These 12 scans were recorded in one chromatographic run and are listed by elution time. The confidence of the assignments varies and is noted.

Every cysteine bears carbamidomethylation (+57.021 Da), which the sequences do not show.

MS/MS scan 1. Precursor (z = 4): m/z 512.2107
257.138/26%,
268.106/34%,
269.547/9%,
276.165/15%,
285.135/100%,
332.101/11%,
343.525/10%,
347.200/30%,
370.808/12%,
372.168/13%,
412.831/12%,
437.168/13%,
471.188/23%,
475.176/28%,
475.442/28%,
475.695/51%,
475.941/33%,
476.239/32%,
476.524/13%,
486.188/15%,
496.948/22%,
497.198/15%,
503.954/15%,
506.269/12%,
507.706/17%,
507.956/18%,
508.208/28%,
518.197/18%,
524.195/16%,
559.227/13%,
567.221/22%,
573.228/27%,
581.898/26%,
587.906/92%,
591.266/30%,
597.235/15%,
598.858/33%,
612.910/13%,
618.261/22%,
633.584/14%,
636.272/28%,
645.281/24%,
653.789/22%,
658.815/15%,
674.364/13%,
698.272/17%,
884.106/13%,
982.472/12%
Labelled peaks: 276.165 y2; 347.200 y3; 476.239 y4; 591.266 y5; 370.808 y9^3+; 587.906 y15^3+; 633.584 y16^3+; 475.442 y16^4+; 285.135 b2; 372.168 b3; 636.272 b5; 524.195 b13^3+; 567.221 b14^3+; 597.235 y10-H2O^2+; 618.261 b5-H2O; 257.138 a2; 507.706 precursor-H2O^4+; 507.956 precursor-NH3^4+; 475.695 y16^4+ isotope; 508.208 precursor-NH3^4+ isotope
Peptide: FHSYTAQTHDTQDEATR with a calcium ion in place of two protons (+37.947 Da); the site is not settled
Estimated probability: 90%
Alternatives: n/a
Organism: Myxococcus xanthus
Observed mass: 2044.814 Da

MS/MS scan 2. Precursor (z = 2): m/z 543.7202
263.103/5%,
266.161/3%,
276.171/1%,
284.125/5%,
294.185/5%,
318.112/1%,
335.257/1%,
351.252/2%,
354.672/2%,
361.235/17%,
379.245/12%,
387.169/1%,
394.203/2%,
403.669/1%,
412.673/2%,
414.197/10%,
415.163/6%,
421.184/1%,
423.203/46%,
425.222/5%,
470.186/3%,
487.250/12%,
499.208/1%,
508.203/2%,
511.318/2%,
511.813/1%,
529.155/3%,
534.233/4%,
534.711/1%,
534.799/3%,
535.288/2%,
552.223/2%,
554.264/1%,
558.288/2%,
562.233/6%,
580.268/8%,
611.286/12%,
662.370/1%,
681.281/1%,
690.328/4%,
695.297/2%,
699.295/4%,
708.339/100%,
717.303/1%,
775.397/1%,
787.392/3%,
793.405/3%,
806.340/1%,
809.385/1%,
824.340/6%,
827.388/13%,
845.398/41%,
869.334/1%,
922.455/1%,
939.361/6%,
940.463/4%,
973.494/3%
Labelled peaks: 580.268 y6; 695.297 y7; 824.340 y8; 412.673 y8^2+; 939.361 y9; 470.186 y9^2+; 263.103 b2; 869.334 b7; 403.669 y8-H2O^2+; 534.711 precursor-H2O^2+
Peptide: FDEDPDKAGA, carrying a sodium ion in place of a proton (+21.982 Da) at an undetermined site
Estimated probability: 40%
Alternatives: other [60%]
Observed mass: 1085.426 Da

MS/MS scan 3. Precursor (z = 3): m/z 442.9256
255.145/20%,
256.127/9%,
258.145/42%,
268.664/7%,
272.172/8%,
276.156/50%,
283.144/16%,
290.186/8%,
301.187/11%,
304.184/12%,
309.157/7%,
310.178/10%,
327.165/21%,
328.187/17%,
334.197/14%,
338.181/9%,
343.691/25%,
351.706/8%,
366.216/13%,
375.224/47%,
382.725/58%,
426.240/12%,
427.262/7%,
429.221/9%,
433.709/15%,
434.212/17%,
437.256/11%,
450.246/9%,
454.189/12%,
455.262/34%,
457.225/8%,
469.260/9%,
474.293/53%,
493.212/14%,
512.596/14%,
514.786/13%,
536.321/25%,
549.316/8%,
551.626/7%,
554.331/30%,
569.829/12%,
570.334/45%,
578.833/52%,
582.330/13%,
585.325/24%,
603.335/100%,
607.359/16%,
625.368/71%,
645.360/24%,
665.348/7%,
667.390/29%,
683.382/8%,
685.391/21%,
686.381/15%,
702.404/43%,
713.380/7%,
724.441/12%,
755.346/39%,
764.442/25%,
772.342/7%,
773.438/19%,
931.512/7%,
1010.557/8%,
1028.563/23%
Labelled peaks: 276.156 y2; 375.224 y3; 474.293 y4; 603.335 y5; 702.404 y6; 351.706 y6^2+; 773.438 y7; 931.512 y9; 1028.563 y10; 514.786 y10^2+; 578.833 y11^2+; 554.331 b6; 625.368 b7; 724.441 b8; 258.145 y2-H2O; 585.325 y5-H2O; 1010.557 y10-H2O; 569.829 y11-H2O^2+; 536.321 b6-H2O; 268.664 b6-H2O^2+; 607.359 b7-H2O; 304.184 b7-H2O^2+; 437.256 precursor-NH3^3+; 310.178 internal VEV-H2O; 327.165 internal PGTA; 328.187 internal VEV
Peptide: AVKPGTAVEVVEK
Estimated probability: 99%
Alternatives: n/a
Molecular formula: C59H103N15O19
Matched intensity: 54%
Organism: Myxococcus xanthus
Observed mass: 1325.755 Da

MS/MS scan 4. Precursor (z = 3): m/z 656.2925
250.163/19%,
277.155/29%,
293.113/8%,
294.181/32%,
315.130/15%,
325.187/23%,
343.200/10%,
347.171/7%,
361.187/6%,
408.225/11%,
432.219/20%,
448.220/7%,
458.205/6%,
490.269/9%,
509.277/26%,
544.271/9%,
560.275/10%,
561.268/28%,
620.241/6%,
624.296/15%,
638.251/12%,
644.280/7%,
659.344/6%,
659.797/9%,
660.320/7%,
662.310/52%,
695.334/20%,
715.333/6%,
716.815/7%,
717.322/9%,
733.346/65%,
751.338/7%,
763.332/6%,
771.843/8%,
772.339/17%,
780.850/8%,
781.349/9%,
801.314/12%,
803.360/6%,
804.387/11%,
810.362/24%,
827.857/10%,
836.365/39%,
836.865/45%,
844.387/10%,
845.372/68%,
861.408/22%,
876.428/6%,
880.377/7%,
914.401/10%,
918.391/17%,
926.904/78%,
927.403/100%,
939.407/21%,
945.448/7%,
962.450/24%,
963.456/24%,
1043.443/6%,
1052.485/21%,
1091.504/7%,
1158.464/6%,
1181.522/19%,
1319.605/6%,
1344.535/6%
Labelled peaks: 294.181 y2; 408.225 y3; 509.277 y4; 624.296 y5; 695.334 y6; 810.362 y7; 939.407 y8; 1052.485 y9; 1181.522 y10; 659.797 y11^2+; 716.815 y12^2+; 780.850 y13^2+; 845.372 y14^2+; 926.904 y15^2+; 277.155 b2; 914.401 b7; 836.865 b14^2+; 771.843 y13-H2O^2+; 772.339 y13-NH3^2+; 836.365 y14-H2O^2+; 918.391 y15-NH3^2+; 827.857 b14-H2O^2+; 293.113 internal YE; 717.322 y12^2+ isotope; 781.349 y13^2+ isotope; 927.403 y15^2+ isotope
Peptide: IYEQNHELEDADTNFK as its M+1 isotope
Estimated probability: 85%
Alternatives: other [15%]
Molecular formula: C85H124N22O32
Matched intensity: 57%
Organism: Myxococcus xanthus
Observed mass: 1965.856 Da (M+1 peak)

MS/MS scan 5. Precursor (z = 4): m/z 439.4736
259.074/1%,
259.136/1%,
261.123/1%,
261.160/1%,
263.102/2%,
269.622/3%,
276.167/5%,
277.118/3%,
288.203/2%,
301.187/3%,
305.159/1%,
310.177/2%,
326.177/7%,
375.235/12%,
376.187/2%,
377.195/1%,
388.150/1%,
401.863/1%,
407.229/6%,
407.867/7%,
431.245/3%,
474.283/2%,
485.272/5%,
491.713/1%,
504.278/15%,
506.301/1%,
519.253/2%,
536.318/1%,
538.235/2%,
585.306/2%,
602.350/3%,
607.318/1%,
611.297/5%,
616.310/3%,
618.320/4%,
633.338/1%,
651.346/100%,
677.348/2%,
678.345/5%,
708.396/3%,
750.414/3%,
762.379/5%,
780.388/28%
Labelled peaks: 310.177 y2; 407.229 y3; 506.301 y4; 538.235 b4; 269.622 b4^2+; 491.713 b8^2+; 602.350 y5-NH3
Peptide: RHDEVSEEAT[Dehydrated]LVPYK
Estimated probability: 30%
Alternatives: other [70%]
Observed mass: 1753.865 Da

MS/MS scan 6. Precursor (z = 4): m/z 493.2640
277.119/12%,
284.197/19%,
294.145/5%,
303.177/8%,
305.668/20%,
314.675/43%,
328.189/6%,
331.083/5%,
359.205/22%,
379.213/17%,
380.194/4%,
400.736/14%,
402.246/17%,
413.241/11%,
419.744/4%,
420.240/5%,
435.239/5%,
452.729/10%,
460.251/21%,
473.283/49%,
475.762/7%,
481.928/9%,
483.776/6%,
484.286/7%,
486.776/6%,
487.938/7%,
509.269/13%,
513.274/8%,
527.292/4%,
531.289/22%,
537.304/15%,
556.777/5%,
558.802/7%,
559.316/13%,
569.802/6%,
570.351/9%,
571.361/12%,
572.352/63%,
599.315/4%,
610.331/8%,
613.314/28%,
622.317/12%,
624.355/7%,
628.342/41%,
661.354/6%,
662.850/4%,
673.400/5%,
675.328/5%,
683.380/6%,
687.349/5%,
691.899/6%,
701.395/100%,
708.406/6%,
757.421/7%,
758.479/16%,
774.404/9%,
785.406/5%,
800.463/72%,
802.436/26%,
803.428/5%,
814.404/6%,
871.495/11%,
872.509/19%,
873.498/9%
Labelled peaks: 359.205 y3; 460.251 y4; 531.289 y5; 628.342 y6; 314.675 y6^2+; 277.119 b2; 622.317 b11^2+; 599.315 b17^3+; 513.274 y5-H2O; 610.331 y6-H2O; 305.668 y6-H2O^2+; 569.802 b10-H2O^2+; 613.314 b11-H2O^2+; 662.850 b12-H2O^2+
Peptide: FELKHETGTLSVPATPSR
Estimated probability: 90%
Alternatives: n/a
Molecular formula: C87H140N24O28
Matched intensity: 26%
Organism: Myxococcus xanthus
Observed mass: 1969.027 Da

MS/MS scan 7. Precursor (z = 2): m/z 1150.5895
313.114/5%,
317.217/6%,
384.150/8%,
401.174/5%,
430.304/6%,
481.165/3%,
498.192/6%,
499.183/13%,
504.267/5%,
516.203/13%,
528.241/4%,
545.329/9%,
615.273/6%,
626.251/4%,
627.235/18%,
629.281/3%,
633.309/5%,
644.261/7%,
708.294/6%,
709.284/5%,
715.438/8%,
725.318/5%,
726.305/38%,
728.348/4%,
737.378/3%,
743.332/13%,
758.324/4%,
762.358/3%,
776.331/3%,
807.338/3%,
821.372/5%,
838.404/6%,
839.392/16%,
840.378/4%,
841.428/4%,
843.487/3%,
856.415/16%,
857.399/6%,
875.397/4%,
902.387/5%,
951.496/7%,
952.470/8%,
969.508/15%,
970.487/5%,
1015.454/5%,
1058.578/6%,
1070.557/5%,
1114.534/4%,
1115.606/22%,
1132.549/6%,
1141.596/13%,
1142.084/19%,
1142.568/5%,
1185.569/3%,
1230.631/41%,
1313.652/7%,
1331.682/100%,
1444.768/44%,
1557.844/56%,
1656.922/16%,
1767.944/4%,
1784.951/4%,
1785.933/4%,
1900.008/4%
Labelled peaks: 317.217 y3; 430.304 y4; 545.329 y5; 715.438 y7; 843.487 y8; 1058.578 y10; 1115.606 y11; 1230.631 y12; 1331.682 y13; 1444.768 y14; 1557.844 y15; 1656.922 y16; 1784.951 y17; 1900.008 y18; 401.174 b4; 516.203 b5; 644.261 b6; 743.332 b7; 856.415 b8; 969.508 b9; 1070.557 b10; 1185.569 b11; 1313.652 y13-H2O; 1767.944 y17-NH3; 313.114 b3-NH3; 384.150 b4-NH3; 498.192 b5-H2O; 499.183 b5-NH3; 626.251 b6-H2O; 627.235 b6-NH3; 725.318 b7-H2O; 726.305 b7-NH3; 838.404 b8-H2O; 839.392 b8-NH3; 951.496 b9-H2O; 952.470 b9-NH3; 1141.596 precursor-H2O^2+; 1142.084 precursor-NH3^2+
Peptide: QSNADQVLITN[Deamidated]GSQQGIDLVAK
Estimated probability: 99%
Alternatives: n/a
Molecular formula: C96H162N28O37
Matched intensity: 83%
Organism: Myxococcus xanthus
Observed mass: 2299.164 Da

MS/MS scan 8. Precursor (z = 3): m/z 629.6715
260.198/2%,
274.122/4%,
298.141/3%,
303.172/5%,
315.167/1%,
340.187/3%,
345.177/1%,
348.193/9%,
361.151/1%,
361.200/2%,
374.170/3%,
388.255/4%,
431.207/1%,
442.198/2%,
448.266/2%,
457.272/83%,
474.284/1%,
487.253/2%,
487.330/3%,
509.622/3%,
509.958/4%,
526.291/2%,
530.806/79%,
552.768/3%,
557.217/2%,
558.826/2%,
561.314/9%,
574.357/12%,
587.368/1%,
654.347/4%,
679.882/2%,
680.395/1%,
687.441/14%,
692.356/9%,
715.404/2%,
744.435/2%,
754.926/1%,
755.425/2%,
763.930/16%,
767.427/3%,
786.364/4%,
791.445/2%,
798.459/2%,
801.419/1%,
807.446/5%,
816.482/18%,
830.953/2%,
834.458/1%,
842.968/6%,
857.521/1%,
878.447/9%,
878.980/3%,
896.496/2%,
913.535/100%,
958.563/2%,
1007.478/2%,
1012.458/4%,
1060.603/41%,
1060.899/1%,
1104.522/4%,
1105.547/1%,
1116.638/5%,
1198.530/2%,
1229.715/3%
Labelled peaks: 487.330 y4; 744.435 y6; 857.521 y7; 958.563 y8; 1116.638 y10; 558.826 y10^2+; 1229.715 y11; 679.882 y12^2+; 715.404 y13^2+; 763.930 y14^2+; 807.446 y15^2+; 842.968 y16^2+; 274.122 b3; 361.151 b4; 754.926 y14-H2O^2+; 755.425 y14-NH3^2+; 834.458 y16-NH3^2+
Peptide: MAASPAELGTTLQEALKR
Estimated probability: 90%
Alternatives: n/a
Molecular formula: C80H139N23O27S
Matched intensity: 11%
Organism: Myxococcus xanthus
Observed mass: 1885.993 Da

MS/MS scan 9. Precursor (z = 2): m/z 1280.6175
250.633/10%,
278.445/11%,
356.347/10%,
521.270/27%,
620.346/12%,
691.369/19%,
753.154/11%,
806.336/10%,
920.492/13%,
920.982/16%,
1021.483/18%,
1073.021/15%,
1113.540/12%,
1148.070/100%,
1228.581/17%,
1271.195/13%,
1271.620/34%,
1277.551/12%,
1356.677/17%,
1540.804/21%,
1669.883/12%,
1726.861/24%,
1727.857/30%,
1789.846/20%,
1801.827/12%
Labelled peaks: 521.270 y5; 620.346 y6; 691.369 y7; 1113.540 y10; 1228.581 y11; 1356.677 y12; 1540.804 y14; 1726.861 y16; 920.492 y17^2+; 1021.483 y19^2+; 1271.620 precursor-NH3^2+; 1727.857 y16 isotope
Peptide: GMEVTSDLGEALKDCVYAVGTTSR as its M+1 isotope
Estimated probability: 90%
Alternatives: n/a
Molecular formula: C106H175N29O40S2
Matched intensity: 49%
Organism: Myxococcus xanthus
Observed mass: 2559.220 Da (M+1 peak)

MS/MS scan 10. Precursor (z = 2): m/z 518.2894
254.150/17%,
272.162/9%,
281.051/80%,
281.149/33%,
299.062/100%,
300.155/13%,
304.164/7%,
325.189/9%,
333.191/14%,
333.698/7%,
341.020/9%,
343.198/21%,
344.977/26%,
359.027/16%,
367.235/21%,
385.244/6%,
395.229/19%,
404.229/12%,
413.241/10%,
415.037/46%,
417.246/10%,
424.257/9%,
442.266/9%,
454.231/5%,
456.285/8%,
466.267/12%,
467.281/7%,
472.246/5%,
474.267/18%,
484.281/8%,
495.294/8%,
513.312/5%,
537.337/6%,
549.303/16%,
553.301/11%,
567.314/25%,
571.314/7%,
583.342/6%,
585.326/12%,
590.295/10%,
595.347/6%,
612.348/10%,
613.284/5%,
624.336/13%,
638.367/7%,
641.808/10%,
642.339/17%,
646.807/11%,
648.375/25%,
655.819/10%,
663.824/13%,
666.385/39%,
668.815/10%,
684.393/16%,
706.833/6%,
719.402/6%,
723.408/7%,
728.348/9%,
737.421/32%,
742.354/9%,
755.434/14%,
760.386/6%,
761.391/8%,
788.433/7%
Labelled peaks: 281.149 y2; 300.155 b3; 413.241 b4; 484.281 b5; 585.326 b6; 684.393 b7; 755.434 b8; 395.229 b4-H2O; 466.267 b5-H2O; 567.314 b6-H2O; 666.385 b7-H2O; 737.421 b8-H2O; 272.162 a3; 385.244 a4; 456.285 a5; 343.198 internal GIAT
Peptide: ELGIATVAVY
Estimated probability: 99%
Alternatives: n/a
Molecular formula: C48H78N10O15
Matched intensity: 29%
Organism: Myxococcus xanthus
Observed mass: 1034.564 Da

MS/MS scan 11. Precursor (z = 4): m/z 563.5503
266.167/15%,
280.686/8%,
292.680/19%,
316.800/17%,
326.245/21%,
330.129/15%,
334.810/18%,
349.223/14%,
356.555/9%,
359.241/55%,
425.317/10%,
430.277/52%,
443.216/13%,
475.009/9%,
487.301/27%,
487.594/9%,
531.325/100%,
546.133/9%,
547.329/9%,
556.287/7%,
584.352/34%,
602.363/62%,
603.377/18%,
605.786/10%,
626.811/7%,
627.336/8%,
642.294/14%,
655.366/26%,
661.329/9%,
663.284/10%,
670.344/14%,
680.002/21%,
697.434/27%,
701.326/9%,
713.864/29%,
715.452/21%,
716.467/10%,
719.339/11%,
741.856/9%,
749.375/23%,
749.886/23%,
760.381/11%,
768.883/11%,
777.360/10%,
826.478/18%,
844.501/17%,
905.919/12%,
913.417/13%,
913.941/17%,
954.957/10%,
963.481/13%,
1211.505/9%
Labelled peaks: 359.241 y3; 430.277 y4; 531.325 y5; 266.167 y5^2+; 602.363 y6; 715.452 y7; 844.501 y8; 670.344 y13^2+; 713.864 y14^2+; 749.375 y15^2+; 913.941 y18^2+; 963.481 y19^2+; 326.245 b3; 425.317 b4; 655.366 b6; 584.352 y6-H2O; 292.680 y6-H2O^2+; 697.434 y7-H2O; 349.223 y7-H2O^2+; 826.478 y8-H2O; 661.329 y13-H2O^2+; 954.957 y19-NH3^2+; 330.129 internal VDD; 443.216 internal IVDD
Peptide: VLIVDDVASSGDTLELATALAR plus a sodium ion in place of a proton (+21.982 Da), site not determined
Estimated probability: 90%
Alternatives: n/a
Organism: Myxococcus xanthus
Observed mass: 2250.172 Da

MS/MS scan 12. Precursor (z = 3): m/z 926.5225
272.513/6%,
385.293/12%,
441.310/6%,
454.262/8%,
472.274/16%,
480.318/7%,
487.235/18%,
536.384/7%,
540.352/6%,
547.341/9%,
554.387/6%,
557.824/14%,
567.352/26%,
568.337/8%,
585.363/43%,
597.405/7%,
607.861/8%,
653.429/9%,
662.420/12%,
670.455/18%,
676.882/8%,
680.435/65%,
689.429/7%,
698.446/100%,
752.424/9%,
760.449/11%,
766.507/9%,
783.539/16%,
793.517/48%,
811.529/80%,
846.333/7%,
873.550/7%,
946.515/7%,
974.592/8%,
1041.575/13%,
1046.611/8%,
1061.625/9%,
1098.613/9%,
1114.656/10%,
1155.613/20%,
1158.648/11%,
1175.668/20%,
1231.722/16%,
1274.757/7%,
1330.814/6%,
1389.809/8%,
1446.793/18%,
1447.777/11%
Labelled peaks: 547.341 y5; 689.429 y7; 760.449 y8; 873.550 y9; 974.592 y10; 1061.625 y11; 1175.668 y12; 1446.793 y15; 1231.722 b12; 1330.814 b13; 1158.648 y12-NH3; 1114.656 b11-H2O; 557.824 b11-H2O^2+
Peptide: VFLAHPPALVSVVGDVNSTIAAALVTSK as its M+1 isotope
Estimated probability: 90%
Alternatives: n/a
Molecular formula: C127H210N32O37
Matched intensity: 18%
Organism: Myxococcus xanthus
Observed mass: 2776.546 Da (M+1 peak)

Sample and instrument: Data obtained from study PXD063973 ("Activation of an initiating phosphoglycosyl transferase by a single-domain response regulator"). The sample material stems from Myxococcus xanthus DK 1622. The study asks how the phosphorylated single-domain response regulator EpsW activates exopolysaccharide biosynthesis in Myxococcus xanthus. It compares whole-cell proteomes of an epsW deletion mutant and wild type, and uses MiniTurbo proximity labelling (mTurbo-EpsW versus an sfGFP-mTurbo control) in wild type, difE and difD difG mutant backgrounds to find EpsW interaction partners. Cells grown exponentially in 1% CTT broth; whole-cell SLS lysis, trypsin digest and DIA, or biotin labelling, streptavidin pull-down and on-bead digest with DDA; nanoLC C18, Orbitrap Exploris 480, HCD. Sample conditions: strain: DK1622 background; material: cells. For digestion, trypsin was used. Acquired on Orbitrap Exploris 480 with HCD.